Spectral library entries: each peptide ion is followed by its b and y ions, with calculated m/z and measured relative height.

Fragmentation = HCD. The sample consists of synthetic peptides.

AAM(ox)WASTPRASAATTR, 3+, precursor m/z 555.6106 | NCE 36
143.081 | 90 (b2) / 175.119 | 140 (y1) / 290.117 | 120 (b3) / 465.759 | 90 (y9^2+) /
516.283 | 70 (y10^2+) / 519.289 | 10 (y5) / 559.799 | 430 (y11^2+) / 595.318 | 729 (y12^2+) /
606.321 | 30 (y6) / 677.358 | 50 (y7) / 688.357 | 999 (y13^2+) / 761.875 | 50 (y14^2+)

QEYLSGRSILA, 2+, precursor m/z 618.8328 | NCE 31
203.139 | 170 (y2) / 258.108 | 270 (b2) / 421.172 | 160 (b3) / 559.356 | 60 (y5) /
574.309 | 50 (b10^2+) / 616.378 | 300 (y6) / 703.410 | 999 (y7) / 816.494 | 559 (y8) /
979.557 | 939 (y9) / 1034.526 | 70 (b9) / 1108.600 | 100 (y10)

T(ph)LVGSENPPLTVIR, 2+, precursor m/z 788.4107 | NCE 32
175.119 | 60 (y1) / 288.203 | 50 (y2) / 295.105 | 50 (b2) / 387.271 | 40 (y3) /
394.174 | 100 (b3) / 398.258 | 110 (y7^2+) / 455.279 | 10 (y8^2+) / 488.319 | 60 (y4) /
601.403 | 10 (y5) / 641.362 | 30 (y12^2+) / 698.456 | 160 (y6) / 795.509 | 999 (y7) /
909.552 | 420 (y8) / 1038.594 | 180 (y9) / 1125.626 | 160 (y10) / 1182.648 | 829 (y11) /
1281.716 | 80 (y12) / 1394.800 | 30 (y13)

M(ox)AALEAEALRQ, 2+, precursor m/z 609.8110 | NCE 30
147.076 | 759 (y1) / 219.080 | 999 (b2) / 290.117 | 809 (b3) / 303.178 | 110 (y2) /
403.201 | 170 (b4) / 416.262 | 70 (y3) / 465.256 | 20 (y8^2+) / 487.299 | 230 (y4) /
532.244 | 90 (b5) / 536.776 | 180 (b10^2+) / 616.341 | 230 (y5) / 687.378 | 719 (y6) /
816.421 | 879 (y7) / 929.505 | 809 (y8) / 1000.542 | 609 (y9) / 1071.579 | 110 (y10) /
1072.546 | 130 (b10)

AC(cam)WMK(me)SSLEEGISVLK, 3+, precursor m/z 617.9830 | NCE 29
147.113 | 130 (y1) / 232.075 | 310 (b2) / 260.197 | 220 (y2) / 359.265 | 20 (y3) /
418.154 | 40 (b3) / 446.297 | 180 (y4) / 554.252 | 30 (b9^2+) / 559.381 | 20 (y5) /
616.403 | 350 (y6) / 652.377 | 110 (y12^2+) / 717.897 | 210 (y13^2+) / 745.445 | 320 (y7) /
810.937 | 999 (y14^2+) / 865.370 | 150 (b7) / 874.488 | 310 (y8) / 890.952 | 60 (y15^2+) /
978.454 | 90 (b8) / 987.572 | 20 (y9) / 1107.496 | 90 (b9)

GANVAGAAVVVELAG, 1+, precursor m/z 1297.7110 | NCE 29
342.177 | 100 (b4) / 413.214 | 110 (b5) / 541.273 | 170 (b7) / 612.310 | 509 (b8) /
711.378 | 999 (b9) / 810.447 | 759 (b10) / 909.515 | 330 (b11) / 1038.558 | 430 (b12) /
1151.642 | 140 (b13) / 1222.679 | 110 (b14)

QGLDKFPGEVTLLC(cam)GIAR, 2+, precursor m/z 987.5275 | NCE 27
175.119 | 30 (y1) / 299.171 | 30 (b3) / 414.198 | 50 (b4) / 542.293 | 80 (b5) /
576.292 | 40 (y5) / 643.350 | 40 (y12^2+) / 689.376 | 210 (y6) / 716.884 | 30 (y13^2+) /
780.932 | 80 (y14^2+) / 838.445 | 60 (y15^2+) / 903.508 | 60 (y8) / 923.498 | 50 (y17^2+) /
972.479 | 30 (b9) / 1002.576 | 50 (y9) / 1131.619 | 20 (y10) / 1188.641 | 60 (y11) /
1285.693 | 999 (y12) / 1432.762 | 240 (y13) / 1560.857 | 40 (y14)

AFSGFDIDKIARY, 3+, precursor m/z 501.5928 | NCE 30
219.113 | 110 (b2) / 325.703 | 10 (y5^2+) / 338.182 | 20 (y2) / 383.216 | 20 (y6^2+) /
409.219 | 80 (y3) / 439.758 | 40 (y7^2+) / 497.272 | 90 (y8^2+) / 522.303 | 90 (y4) /
570.806 | 90 (y9^2+) / 599.317 | 210 (y10^2+) / 642.833 | 999 (y11^2+) / 650.398 | 100 (y5) /
716.367 | 50 (y12^2+) / 765.425 | 200 (y6) / 878.509 | 50 (y7) / 993.536 | 70 (y8)

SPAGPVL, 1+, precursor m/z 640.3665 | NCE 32
185.092 | 300 (b2) / 231.170 | 110 (y2) / 256.129 | 260 (b3) / 313.151 | 390 (b4) /
328.223 | 999 (y3) / 385.245 | 569 (y4) / 410.203 | 140 (b5) / 456.282 | 60 (y5) /
509.272 | 519 (b6) / 553.334 | 340 (y6)